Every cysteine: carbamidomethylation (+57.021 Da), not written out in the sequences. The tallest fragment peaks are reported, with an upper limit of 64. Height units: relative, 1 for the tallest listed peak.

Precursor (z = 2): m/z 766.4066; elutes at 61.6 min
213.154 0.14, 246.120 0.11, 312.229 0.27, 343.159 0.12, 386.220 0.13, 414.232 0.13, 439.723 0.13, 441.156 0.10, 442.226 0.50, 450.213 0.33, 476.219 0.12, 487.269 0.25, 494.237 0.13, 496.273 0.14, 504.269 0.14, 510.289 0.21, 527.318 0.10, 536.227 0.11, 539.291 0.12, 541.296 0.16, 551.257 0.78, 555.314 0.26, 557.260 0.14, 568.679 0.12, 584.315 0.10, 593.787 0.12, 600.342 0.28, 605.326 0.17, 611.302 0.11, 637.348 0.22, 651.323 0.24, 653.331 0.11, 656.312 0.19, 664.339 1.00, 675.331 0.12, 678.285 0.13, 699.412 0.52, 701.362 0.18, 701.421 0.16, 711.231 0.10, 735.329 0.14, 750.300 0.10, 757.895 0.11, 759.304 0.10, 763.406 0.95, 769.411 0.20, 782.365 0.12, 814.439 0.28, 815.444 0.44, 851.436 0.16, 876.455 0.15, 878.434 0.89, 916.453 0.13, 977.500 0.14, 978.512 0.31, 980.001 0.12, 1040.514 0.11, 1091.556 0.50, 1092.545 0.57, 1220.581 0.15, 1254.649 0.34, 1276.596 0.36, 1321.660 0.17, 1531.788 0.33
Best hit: LVVENVDVLTQM(+15.99)R
Probability: 0.99
Not ruled out: none
Mods: oxidation on M12; Precursor error: -5.8 ppm; Bonds covered: 8 of 12; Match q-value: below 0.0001; Neutral mass: 1530.799 Da
Peak labels:
213.154 0.14 unknown, 246.120 0.11 unknown, 312.229 0.27 b3, 343.159 0.12 internal-VEN, 386.220 0.13 unknown, 414.232 0.13 unknown, 439.723 0.13 y7(2+), 441.156 0.10 unknown, 442.226 0.50 internal-VVEN, 450.213 0.33 y3, 476.219 0.12 unknown, 487.269 0.25 unknown, 494.237 0.13 unknown, 496.273 0.14 unknown, 504.269 0.14 unknown, 510.289 0.21 unknown, 527.318 0.10 a5, 536.227 0.11 unknown, 539.291 0.12 unknown, 541.296 0.16 unknown, 551.257 0.78 y4, 555.314 0.26 b5, 557.260 0.14 unknown, 568.679 0.12 unknown, 584.315 0.10 unknown, 593.787 0.12 unknown, 600.342 0.28 y5-64, 605.326 0.17 unknown, 611.302 0.11 unknown, 637.348 0.22 b6-17, 651.323 0.24 y11-18(2+), 653.331 0.11 unknown, 656.312 0.19 unknown, 664.339 1.00 y5, 675.331 0.12 unknown, 678.285 0.13 unknown, 699.412 0.52 y6-64, 701.362 0.18 y12-17(2+), 701.421 0.16 unknown, 711.231 0.10 unknown, 735.329 0.14 unknown, 750.300 0.10 unknown, 757.895 0.11 parent-17(2+), 759.304 0.10 unknown, 763.406 0.95 y6, 769.411 0.20 b7, 782.365 0.12 unknown, 814.439 0.28 y7-64, 815.444 0.44 unknown, 851.436 0.16 b8-17, 876.455 0.15 unknown, 878.434 0.89 y7, 916.453 0.13 unknown, 977.500 0.14 y8, 978.512 0.31 unknown, 980.001 0.12 unknown, 1040.514 0.11 unknown, 1091.556 0.50 y9, 1092.545 0.57 unknown, 1220.581 0.15 y10, 1254.649 0.34 unknown, 1276.596 0.36 unknown, 1321.660 0.17 unknown, 1531.788 0.33 unknown

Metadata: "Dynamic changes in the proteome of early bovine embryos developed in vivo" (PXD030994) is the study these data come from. The sample was taken from Bos taurus. The protease used was trypsin. The measurements were made on timsTOF Pro.